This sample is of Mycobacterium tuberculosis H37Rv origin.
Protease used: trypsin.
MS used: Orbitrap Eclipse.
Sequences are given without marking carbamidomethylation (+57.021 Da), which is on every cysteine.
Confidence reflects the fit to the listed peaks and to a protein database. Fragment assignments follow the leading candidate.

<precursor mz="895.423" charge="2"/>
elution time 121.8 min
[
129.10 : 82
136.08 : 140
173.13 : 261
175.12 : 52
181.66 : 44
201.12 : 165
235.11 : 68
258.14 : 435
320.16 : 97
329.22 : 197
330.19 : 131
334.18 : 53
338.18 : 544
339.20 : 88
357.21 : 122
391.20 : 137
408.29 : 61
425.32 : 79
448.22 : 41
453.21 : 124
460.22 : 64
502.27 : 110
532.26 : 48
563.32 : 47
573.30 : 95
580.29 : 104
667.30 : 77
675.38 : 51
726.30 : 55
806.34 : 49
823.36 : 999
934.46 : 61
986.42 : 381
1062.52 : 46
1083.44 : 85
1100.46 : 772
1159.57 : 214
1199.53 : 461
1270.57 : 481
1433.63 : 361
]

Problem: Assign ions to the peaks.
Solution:
ion	m/z
imm(Y)	136.08
a2	173.13
y1	175.12
b2	201.12
int YA	235.11
b3	258.14
int GVY	320.16
a4	329.22
int VYA	334.18
y2	338.18
b4-H2O	339.20
b4	357.21
int GVYA	391.20
int YAVN	448.22
y3	453.21
b5-H2O	502.27
b6-H2O	573.30
y6	726.30
y7-NH3	806.34
y7	823.36
y8	986.42
y9-NH3	1083.44
y9	1100.46
y10	1199.53
y11	1270.57
y12	1433.63

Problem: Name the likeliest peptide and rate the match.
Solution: SIGVYAVNYPASDDYR - confident

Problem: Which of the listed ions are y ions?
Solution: y1, y2, y3, y6, y7, y8, y9, y10, y11 and y12.